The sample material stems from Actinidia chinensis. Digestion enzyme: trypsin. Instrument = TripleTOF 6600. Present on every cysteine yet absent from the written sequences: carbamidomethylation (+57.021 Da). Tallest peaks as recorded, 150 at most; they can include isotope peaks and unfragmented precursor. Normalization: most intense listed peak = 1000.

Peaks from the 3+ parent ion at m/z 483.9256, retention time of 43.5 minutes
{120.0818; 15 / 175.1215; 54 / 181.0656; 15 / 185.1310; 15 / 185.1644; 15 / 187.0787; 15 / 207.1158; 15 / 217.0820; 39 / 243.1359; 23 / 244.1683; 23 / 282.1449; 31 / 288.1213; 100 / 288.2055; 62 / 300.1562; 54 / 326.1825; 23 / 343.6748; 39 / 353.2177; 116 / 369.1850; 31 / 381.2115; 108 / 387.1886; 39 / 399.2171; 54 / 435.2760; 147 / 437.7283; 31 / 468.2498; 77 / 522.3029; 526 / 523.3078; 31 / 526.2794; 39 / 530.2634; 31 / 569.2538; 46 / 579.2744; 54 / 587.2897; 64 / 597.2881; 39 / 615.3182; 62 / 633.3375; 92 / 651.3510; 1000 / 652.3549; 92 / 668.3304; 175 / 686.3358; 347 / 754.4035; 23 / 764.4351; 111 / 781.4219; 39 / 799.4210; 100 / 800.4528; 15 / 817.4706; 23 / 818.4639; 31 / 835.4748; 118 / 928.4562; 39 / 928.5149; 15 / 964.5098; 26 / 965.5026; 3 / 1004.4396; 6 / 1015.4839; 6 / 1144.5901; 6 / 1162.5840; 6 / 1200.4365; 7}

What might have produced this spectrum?
- EGLVSEAIESFIR - 0.99

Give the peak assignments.
ion	m/z
immonium F	120.0818
y1	175.1215
internal-AI	185.1310
internal-SE	217.0820
internal-IE	243.1359
b3-H2O	282.1449
internal-SEA	288.1213
y2	288.2055
b3	300.1562
y5^2	326.1825
b4-H2O	381.2115
internal-VSEA	387.1886
b4	399.2171
y3	435.2760
b5-H2O	468.2498
y4	522.3029
y4+i	523.3078
y9^2	526.2794
b6-H2O	597.2881
y5-H2O	633.3375
y5	651.3510
y5+i	652.3549
b7-H2O	668.3304
b7	686.3358
y6	764.4351
b8-H2O	781.4219
b8	799.4210
y7-H2O	817.4706
y7	835.4748
b9	928.4562
y8	964.5098
b10	1015.4839
b11	1162.5840

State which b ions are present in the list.
b3, b4, b7, b8, b9, b10 and b11.